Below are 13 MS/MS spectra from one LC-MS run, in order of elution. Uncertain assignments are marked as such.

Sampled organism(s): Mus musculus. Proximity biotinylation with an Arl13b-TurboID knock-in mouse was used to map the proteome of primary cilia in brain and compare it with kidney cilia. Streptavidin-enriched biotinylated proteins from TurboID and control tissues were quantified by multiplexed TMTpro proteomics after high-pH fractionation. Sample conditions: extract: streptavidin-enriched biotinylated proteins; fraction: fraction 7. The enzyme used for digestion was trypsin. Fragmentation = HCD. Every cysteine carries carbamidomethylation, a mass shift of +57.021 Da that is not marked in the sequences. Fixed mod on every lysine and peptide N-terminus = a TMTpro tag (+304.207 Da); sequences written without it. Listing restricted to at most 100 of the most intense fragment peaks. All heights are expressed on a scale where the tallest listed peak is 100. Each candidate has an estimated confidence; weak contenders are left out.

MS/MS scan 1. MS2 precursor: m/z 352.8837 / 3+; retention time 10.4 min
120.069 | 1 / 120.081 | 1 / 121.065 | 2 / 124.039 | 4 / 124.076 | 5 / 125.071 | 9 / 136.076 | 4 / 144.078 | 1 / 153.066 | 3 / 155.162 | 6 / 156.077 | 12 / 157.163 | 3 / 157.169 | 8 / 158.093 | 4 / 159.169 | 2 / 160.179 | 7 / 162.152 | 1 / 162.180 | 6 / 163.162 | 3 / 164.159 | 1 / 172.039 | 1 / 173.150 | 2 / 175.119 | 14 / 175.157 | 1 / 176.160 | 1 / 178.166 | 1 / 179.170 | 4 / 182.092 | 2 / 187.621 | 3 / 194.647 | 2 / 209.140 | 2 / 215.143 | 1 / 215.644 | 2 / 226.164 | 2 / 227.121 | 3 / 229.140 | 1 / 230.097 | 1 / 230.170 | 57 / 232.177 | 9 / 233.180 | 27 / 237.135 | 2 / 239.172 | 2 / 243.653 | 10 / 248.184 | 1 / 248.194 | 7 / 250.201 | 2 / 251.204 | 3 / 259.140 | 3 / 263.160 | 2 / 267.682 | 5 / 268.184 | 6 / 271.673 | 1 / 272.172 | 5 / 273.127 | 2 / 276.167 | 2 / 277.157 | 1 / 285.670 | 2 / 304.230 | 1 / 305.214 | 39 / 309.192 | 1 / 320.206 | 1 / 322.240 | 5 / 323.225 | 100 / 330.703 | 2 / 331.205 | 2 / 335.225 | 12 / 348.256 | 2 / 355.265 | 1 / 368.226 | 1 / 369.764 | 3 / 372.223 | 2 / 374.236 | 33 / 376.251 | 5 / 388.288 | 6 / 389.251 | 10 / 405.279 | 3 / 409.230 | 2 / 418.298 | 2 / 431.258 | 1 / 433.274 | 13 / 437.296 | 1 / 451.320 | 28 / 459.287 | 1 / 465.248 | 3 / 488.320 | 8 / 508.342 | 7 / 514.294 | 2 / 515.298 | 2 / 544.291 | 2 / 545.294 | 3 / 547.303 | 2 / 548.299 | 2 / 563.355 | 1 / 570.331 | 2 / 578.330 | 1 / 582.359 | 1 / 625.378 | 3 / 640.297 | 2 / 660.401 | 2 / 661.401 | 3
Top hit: not identified

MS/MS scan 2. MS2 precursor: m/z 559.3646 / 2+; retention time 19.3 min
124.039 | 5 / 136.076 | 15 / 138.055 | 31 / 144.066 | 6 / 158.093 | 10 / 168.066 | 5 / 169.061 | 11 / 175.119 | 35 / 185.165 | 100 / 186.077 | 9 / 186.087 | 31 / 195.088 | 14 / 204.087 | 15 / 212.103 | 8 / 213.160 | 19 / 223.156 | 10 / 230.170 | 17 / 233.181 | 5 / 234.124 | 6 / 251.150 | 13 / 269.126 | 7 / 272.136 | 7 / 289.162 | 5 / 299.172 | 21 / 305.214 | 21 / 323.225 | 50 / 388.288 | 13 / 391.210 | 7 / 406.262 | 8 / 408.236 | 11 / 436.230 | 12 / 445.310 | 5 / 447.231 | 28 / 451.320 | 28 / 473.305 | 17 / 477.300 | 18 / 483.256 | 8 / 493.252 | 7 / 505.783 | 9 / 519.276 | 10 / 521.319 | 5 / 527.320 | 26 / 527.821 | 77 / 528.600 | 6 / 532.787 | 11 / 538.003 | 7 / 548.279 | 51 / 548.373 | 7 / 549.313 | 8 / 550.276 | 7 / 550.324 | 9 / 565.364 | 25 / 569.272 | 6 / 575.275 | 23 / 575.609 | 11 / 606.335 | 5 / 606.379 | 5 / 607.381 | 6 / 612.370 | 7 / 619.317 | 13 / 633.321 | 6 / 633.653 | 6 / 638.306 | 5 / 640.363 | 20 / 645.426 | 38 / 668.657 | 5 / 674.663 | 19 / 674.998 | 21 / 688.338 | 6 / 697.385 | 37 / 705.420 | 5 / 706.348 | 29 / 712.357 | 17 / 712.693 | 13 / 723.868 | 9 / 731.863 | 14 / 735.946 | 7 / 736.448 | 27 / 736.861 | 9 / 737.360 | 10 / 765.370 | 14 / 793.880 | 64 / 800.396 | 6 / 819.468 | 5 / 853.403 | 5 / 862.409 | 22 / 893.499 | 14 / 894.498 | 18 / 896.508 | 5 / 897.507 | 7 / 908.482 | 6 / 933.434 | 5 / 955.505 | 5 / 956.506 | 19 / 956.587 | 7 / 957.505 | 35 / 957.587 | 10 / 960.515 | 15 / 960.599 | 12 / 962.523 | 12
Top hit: no confident match

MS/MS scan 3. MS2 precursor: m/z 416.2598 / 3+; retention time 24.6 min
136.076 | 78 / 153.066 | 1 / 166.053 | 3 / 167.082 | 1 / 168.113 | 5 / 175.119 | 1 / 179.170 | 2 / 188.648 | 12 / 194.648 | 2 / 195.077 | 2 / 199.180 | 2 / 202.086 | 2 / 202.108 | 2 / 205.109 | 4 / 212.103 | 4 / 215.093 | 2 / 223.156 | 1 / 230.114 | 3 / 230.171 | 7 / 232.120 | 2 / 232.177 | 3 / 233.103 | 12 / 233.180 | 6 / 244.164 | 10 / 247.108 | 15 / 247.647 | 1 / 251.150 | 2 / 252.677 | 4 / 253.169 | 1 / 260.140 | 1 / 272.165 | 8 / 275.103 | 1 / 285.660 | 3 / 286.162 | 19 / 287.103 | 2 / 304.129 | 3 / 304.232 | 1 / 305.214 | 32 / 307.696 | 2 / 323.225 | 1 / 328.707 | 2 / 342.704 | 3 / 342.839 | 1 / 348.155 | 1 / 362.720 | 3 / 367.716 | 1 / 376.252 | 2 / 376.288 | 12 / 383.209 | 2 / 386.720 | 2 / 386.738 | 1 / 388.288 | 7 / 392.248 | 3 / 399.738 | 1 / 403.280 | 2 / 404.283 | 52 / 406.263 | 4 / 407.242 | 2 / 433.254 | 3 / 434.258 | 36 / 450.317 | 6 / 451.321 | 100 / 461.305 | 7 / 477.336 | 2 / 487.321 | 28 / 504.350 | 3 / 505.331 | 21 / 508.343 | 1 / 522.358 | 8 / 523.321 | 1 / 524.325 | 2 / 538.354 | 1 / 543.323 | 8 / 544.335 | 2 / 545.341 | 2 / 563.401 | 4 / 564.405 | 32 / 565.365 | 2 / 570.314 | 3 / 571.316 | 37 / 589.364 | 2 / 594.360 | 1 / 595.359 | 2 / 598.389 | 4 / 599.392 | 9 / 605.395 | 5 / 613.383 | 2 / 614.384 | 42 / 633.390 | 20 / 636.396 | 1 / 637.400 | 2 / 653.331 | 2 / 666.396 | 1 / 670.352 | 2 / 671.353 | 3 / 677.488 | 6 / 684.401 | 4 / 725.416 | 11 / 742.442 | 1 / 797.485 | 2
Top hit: unassigned

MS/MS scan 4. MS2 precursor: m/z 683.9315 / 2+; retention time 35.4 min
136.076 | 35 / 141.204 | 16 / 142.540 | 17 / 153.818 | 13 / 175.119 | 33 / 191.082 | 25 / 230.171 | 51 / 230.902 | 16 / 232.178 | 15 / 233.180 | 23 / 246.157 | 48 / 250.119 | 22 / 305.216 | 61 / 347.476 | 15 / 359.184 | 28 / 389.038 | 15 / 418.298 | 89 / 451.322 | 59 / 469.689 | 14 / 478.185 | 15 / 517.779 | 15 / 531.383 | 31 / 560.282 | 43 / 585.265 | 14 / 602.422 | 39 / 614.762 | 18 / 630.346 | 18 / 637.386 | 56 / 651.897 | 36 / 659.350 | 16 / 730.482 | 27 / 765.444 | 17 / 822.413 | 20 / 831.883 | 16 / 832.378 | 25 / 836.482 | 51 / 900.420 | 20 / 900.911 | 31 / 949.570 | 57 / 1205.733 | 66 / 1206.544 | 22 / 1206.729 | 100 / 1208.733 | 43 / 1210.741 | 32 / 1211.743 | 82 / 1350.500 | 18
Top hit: IIAQGEK [70%]; another sequence or form [30%]
Explained peaks:
305.216: tag ion
418.298: b1
451.322: y1
531.383: b2
602.422: b3
637.386: y3
730.482: b4
765.444: y4
836.482: y5
949.570: y6

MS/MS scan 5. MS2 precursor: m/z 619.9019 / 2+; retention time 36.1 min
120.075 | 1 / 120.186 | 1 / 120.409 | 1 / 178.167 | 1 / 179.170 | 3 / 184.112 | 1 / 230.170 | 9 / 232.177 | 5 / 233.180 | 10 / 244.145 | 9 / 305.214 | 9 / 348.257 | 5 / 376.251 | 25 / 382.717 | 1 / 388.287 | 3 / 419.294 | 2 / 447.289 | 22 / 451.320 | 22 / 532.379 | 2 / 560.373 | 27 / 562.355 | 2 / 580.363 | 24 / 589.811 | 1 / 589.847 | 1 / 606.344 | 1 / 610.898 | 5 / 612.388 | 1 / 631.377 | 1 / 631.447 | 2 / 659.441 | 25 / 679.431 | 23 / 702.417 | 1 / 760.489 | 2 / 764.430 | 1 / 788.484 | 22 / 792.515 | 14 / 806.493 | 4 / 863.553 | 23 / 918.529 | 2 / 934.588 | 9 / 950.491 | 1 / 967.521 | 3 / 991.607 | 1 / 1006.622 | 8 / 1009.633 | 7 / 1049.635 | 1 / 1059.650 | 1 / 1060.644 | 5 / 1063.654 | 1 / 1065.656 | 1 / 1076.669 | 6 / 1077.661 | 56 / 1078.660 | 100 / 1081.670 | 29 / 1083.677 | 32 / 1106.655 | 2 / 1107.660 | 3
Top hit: unknown

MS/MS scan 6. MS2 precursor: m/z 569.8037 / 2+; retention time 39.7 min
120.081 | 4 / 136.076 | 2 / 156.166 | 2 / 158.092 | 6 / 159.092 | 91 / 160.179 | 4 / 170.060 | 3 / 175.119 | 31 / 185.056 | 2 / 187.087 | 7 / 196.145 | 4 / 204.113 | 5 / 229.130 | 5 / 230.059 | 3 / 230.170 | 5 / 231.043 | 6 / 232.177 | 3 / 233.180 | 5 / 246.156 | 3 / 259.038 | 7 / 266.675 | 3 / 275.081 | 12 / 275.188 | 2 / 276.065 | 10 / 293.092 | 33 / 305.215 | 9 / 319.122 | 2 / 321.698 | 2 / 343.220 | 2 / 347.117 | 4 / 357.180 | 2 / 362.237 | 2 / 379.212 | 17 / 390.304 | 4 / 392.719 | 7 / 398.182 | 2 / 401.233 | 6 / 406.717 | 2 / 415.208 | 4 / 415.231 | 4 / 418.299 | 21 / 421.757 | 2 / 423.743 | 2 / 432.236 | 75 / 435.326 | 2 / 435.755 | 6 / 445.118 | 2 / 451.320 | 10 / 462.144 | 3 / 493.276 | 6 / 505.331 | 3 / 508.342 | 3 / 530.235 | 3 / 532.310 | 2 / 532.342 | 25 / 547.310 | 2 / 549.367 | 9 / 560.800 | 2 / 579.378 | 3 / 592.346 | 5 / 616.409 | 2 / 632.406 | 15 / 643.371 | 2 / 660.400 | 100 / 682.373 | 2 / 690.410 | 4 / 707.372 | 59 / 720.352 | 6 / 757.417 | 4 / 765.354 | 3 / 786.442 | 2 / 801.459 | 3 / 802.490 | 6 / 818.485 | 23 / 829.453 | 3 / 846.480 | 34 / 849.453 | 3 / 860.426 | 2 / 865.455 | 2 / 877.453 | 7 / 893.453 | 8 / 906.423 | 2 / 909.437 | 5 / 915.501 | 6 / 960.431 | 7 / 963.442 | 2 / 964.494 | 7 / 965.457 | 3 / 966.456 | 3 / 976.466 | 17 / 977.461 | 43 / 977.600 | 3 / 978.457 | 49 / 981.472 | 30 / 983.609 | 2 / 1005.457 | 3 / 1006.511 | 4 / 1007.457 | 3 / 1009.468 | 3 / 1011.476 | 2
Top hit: GMVDWAR [75%]; another sequence or form [25%]
Explained peaks:
158.092: y1-NH3
159.092: immonium W
175.119: y1
229.130: y2-NH3
246.156: y2
305.215: tag ion
362.237: b1
415.208: y3-NH3
432.236: y3
493.276: b2
530.235: y4-NH3
560.800: parent-H2O^2
592.346: b3
707.372: b4
865.455: a5
893.453: b5
964.494: b6

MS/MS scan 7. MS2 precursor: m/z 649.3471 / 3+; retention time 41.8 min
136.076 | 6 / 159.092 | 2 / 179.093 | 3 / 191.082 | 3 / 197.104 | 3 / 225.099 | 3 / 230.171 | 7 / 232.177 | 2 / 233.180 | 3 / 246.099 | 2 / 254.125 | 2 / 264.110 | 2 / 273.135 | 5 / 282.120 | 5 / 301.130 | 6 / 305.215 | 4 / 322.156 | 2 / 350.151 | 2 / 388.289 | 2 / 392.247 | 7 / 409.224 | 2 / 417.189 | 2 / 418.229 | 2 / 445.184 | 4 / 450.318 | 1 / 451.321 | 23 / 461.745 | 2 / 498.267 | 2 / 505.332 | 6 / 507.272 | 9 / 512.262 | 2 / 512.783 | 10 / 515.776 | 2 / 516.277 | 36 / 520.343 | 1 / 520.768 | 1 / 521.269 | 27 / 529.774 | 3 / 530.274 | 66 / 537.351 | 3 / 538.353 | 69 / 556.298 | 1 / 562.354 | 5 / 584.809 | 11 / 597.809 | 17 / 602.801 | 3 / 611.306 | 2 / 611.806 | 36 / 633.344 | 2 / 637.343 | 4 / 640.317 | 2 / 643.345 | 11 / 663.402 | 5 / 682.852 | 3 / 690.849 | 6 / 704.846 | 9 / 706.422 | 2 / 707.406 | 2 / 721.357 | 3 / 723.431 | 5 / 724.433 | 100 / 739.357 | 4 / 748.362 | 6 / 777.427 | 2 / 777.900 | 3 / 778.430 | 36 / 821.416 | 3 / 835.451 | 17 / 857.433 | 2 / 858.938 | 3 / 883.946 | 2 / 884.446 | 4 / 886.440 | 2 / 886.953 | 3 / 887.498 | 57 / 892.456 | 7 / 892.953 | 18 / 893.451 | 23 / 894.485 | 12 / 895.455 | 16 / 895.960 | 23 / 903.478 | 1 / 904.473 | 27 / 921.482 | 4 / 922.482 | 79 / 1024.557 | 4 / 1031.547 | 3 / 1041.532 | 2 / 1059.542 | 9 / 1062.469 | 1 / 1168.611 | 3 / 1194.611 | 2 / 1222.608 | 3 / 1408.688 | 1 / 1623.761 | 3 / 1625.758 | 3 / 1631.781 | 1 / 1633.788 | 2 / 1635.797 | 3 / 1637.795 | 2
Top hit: unknown

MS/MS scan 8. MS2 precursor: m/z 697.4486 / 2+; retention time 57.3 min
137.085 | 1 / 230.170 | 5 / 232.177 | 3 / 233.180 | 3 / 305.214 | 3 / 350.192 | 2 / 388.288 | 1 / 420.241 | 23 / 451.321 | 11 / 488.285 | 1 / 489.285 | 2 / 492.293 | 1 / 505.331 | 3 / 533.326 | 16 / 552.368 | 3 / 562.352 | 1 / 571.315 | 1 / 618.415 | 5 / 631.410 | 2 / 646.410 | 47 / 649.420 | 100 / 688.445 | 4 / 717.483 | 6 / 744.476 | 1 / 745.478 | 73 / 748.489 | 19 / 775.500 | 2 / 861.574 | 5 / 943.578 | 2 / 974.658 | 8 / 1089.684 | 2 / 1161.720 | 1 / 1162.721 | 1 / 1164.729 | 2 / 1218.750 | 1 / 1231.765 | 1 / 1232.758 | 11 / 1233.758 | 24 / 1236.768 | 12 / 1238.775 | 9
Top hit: DLLVPTK [90%]
Chemical formula: C52[13C]14H114N10[15N]4O17
Precursor mass error: -0.8 ppm
Explained peaks:
305.214: tag ion
420.241: b1
451.321: y1
505.331: a2
533.326: b2
552.368: y2
618.415: a3
631.410: y3-H2O
646.410: b3
649.420: y3
688.445: parent-H2O^2
717.483: a4
745.478: b4
748.489: y4
861.574: y5
943.578: b6
974.658: y6

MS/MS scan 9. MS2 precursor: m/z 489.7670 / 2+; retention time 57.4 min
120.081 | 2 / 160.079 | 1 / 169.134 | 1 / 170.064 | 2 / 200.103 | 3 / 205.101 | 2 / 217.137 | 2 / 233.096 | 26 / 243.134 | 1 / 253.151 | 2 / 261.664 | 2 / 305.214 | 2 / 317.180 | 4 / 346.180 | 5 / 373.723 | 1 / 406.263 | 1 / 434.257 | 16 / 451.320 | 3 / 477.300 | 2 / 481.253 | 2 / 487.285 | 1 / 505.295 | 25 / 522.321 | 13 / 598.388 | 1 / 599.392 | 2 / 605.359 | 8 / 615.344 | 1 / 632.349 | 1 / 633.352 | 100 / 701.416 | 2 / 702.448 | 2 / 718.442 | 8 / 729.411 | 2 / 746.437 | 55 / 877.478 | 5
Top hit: unknown

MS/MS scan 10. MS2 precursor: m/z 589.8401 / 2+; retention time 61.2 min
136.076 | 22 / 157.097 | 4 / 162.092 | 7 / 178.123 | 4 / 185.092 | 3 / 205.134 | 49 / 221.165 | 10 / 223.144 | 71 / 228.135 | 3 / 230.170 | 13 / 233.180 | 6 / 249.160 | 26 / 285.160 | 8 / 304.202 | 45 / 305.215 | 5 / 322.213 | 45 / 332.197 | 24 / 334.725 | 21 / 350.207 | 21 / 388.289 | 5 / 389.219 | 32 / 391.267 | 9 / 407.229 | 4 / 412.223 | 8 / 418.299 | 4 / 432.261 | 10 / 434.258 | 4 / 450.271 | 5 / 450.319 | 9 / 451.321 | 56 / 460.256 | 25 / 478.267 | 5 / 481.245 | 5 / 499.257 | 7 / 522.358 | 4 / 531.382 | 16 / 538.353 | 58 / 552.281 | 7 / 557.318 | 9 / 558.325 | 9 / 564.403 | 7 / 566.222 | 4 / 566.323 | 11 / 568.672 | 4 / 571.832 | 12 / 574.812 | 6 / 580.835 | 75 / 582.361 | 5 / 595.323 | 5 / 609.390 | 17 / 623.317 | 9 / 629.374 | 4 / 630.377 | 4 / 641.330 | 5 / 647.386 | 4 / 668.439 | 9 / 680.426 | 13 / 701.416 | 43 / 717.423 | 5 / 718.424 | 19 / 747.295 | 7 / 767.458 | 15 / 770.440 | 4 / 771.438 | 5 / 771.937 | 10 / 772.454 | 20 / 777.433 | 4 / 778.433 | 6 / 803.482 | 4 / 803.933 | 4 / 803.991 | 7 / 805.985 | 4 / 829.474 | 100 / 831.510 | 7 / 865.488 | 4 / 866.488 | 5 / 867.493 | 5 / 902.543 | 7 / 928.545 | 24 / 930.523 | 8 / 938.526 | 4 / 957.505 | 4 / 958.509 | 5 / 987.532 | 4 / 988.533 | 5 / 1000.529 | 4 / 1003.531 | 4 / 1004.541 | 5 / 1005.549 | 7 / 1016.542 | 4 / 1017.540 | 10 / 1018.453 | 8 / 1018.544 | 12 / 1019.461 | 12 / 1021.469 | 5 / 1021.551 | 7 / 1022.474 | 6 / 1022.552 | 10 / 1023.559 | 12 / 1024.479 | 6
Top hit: unidentified

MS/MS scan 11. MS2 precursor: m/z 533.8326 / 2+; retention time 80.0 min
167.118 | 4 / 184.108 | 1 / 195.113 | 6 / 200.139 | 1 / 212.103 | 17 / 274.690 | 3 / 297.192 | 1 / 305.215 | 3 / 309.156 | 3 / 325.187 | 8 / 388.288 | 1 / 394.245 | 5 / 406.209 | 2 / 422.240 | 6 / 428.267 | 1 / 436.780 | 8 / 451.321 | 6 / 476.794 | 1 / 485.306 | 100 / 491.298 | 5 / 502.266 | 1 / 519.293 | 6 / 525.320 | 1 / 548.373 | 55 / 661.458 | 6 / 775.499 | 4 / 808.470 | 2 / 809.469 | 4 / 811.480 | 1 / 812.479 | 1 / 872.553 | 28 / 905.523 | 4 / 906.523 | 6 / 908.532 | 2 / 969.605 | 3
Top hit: no peptide assigned

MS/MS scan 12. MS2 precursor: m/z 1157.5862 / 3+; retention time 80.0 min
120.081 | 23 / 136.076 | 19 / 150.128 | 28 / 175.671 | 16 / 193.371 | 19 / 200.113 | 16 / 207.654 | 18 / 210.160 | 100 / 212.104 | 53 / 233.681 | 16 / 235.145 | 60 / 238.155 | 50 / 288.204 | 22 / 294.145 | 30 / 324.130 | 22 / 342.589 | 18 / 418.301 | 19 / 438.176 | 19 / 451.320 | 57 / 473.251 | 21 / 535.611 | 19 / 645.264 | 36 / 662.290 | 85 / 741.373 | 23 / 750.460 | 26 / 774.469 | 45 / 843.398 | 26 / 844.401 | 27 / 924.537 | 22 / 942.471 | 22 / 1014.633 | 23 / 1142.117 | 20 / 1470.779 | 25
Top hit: not identified

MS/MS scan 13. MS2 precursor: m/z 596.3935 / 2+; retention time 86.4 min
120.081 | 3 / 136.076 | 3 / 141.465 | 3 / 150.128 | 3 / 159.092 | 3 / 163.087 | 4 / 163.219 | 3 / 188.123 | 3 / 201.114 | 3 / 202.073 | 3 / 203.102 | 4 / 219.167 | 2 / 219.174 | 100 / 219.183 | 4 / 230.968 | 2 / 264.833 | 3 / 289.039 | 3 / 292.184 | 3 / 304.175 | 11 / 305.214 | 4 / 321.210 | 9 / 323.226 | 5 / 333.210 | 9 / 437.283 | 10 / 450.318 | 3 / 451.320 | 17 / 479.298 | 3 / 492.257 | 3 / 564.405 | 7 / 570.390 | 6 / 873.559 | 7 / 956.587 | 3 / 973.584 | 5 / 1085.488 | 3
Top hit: no peptide assigned